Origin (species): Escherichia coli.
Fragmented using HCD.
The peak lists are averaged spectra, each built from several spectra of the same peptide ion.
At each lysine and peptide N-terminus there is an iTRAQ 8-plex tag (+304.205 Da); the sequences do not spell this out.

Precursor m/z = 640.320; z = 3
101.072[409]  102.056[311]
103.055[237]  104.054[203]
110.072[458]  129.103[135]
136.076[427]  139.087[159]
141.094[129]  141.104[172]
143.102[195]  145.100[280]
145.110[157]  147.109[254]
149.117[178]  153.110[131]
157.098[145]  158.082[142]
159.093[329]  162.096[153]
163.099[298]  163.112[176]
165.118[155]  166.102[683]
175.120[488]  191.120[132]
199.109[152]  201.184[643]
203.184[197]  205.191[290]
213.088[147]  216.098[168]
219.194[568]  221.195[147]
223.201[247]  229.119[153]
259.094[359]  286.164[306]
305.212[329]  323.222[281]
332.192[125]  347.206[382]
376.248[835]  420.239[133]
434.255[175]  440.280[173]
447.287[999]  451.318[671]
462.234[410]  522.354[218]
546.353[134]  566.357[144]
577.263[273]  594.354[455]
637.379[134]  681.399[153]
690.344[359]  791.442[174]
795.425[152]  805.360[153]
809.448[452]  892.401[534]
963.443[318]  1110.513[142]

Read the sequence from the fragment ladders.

Precursor record: m/z 640.320 | charge 3+ | neutral mass 1917.938 Da.

y series | from C-terminus | start H2O + H+ (19.018):
y1 175.120: +156.102 = R
y3 347.206: +172.086 = a gap that may be A + T (this step gives no order)
y4 462.234: +115.028 = D
y5 577.263: +115.029 = D
y6 690.344: +113.081 = L/I
y7 805.360: +115.016 = D
y8 892.401: +87.041 = S
y9 963.443: +71.042 = A
y10 1110.513: +147.070 = F
Beyond the last y ion, up to the whole peptide (MH+): 808.43 = a gap that this step does not resolve

b-ion series, N-terminus onward, starting at 1.007 (a proton):
b1 376.248: +375.241 = A with the terminal +304.21
b2 447.287: +71.039 = A
b3 594.354: +147.067 = F
b4 681.399: +87.045 = S
b5 809.448: +128.049 = Q

These singly charged ions give only part of the sequence: AAFSQFASDLDD<172.086>R. I and L are not distinguished.

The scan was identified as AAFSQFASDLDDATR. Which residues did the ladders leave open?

AT weighs 172.085, for the gap of 172.086.
Its calculated mass is 1917.938 Da, and the precursor gives 1917.938.

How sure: 99%
Assigned peaks:
ion	m/z
imm(Q)	101.072
y1+	175.120
cleaved tag	305.212
y3+	347.206
b1+	376.248
b2+	447.287
y4+	462.234
a3+	566.357
y5+	577.263
b3+	594.354
b4+	681.399
y6+	690.344
b5-H2O+	791.442
y7+	805.360
b5+	809.448
y8+	892.401
y9+	963.443
y10+	1110.513